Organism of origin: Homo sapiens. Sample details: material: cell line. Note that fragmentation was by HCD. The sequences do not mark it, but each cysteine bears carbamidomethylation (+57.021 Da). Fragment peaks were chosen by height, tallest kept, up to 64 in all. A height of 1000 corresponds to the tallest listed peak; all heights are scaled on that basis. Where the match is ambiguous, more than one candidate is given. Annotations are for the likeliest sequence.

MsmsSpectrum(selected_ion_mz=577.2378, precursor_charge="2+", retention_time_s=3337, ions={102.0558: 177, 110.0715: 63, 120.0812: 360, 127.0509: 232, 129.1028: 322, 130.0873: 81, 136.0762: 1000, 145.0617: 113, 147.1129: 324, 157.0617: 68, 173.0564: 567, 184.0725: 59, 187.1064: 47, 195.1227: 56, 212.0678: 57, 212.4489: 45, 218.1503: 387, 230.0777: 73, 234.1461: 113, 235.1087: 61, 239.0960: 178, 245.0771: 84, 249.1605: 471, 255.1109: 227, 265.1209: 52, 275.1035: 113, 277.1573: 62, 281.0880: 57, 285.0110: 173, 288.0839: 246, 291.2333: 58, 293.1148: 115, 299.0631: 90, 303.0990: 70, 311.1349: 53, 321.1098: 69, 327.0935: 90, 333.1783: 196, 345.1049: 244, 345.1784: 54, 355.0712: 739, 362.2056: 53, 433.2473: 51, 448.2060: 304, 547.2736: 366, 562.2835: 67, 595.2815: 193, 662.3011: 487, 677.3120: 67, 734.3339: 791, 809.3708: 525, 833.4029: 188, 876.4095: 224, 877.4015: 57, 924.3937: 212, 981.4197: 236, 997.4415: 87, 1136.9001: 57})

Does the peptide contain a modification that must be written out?
Modifications to report: none.

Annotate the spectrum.
173.06 (b2), 809.37 (y7), 662.30 (y6), 218.15 (y2), 547.27 (y5), 120.08 (F immonium), 147.11 (y1), 129.10 (y1-18), 448.21 (y4), 288.08 (internal DGD), 345.10 (b4), 981.42 (y9), 924.39 (y8), 333.18 (y3), 145.06 (a2), 327.09 (b4-18), 130.09 (y1-17), 230.08 (b3), 212.07 (b3-18)

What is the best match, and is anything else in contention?
GDGDFDVDDAK - 0.99

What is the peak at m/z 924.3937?
m/z 924.3937 is y8: the last 8 residues (DFDVDDAK), charge 1+.